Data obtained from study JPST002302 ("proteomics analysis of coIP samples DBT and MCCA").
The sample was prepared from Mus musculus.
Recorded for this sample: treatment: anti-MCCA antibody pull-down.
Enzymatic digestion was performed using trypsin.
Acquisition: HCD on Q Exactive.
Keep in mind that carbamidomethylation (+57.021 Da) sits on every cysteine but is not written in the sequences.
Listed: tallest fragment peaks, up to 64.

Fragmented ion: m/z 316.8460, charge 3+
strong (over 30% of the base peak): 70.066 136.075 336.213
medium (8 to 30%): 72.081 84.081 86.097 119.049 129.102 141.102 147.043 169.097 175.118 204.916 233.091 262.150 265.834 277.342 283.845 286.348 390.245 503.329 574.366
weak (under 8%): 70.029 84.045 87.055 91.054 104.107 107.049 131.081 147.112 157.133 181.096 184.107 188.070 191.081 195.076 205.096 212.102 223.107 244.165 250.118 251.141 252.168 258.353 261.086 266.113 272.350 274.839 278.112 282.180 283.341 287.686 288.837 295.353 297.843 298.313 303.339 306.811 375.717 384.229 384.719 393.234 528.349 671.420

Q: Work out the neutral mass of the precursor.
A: It comes to 947.516 Da, via (m/z − 1.00728) × 3.

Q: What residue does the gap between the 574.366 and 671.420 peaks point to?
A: The spacing comes out at 97.054. That corresponds to proline (P), residue mass 97.053.

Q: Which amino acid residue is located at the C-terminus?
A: R = arginine.

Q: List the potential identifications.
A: {"YNPALKSR": "99%"}

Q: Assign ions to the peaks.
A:
* 136.075 = imm. Y
* 70.066 = imm. P
* 336.213 = y6++
* 574.366 = y5
* 503.329 = y4
* 86.097 = imm. L/I
* 141.102 = internal-PA-CO
* 262.150 = y2
* 390.245 = y3
* 169.097 = internal-PA
* 84.081 = imm. K-NH3
* 175.118 = y1
* 287.686 = y5++
* 212.102 = internal-NP
* 278.112 = b2
* 393.234 = y7++
* 261.086 = b2-NH3
* 671.420 = y6
* 384.719 = y7-NH3++
* 252.168 = y4++
* 87.055 = imm. N
* 282.180 = internal-PAL
* 184.107 = internal-NP-CO
* 250.118 = a2
* 384.229 = y7-H2O++

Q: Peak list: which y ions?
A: y1, y2, y3, y4, y5, y6 and y7.

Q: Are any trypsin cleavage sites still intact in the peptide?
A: 1 left uncut: after K6.